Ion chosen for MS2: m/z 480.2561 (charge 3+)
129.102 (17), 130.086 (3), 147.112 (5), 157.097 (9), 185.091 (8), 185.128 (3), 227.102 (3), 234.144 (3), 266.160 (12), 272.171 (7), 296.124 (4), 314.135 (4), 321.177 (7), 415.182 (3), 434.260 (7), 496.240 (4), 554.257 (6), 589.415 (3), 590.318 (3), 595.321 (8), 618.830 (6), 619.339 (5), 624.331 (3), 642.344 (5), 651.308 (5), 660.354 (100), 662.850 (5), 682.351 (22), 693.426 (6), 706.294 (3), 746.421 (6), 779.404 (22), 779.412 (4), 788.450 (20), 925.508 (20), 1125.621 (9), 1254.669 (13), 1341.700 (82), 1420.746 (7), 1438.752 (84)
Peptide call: PSETVHKPELSSK
How sure: 99%
Modified residues: none
Elemental formula: C62H103N17O22
Monoisotopic mass: 1437.7464 Da
Error: +0.1 ppm
Bond coverage: 11 of 12
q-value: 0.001
Source protein: Tight junction protein 1 (Tjp1, P39447)
Precursor neutral mass: 1437.746 Da
Stretches of unproven order: P8-E9
Annotated peaks: 129.10 y1-H2O | 130.09 y1-NH3 | 147.11 y1 | 157.10 a2 | 185.09 b2 | 227.10 PE internal | 234.14 y2 | 266.16 HK internal | 296.12 b3-H2O | 314.14 b3 | 321.18 y3 | 415.18 b4 | 434.26 y4 | 496.24 b5-H2O | 618.83 y11-H2O²⁺ | 642.34 y6-H2O | 651.31 b6 | 660.35 y6 | 779.40 b7 | 788.45 y7 | 925.51 y8 | 1125.62 y10 | 1254.67 y11 | 1341.70 y12 | 1438.75 precursor

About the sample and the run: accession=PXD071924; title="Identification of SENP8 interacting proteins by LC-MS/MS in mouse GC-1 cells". Source organism: Mus musculus. Recorded for this sample: strain: GC-1 spermatogonial cell line; material: cell lysate; genotype: Flag-SENP8 overexpression; extract: anti-Flag immunoprecipitation, in-gel digest. Digested with trypsin. Run on Orbitrap Fusion Lumos. Fragment peaks have been charge-reduced to 1+ wherever their charge could be determined.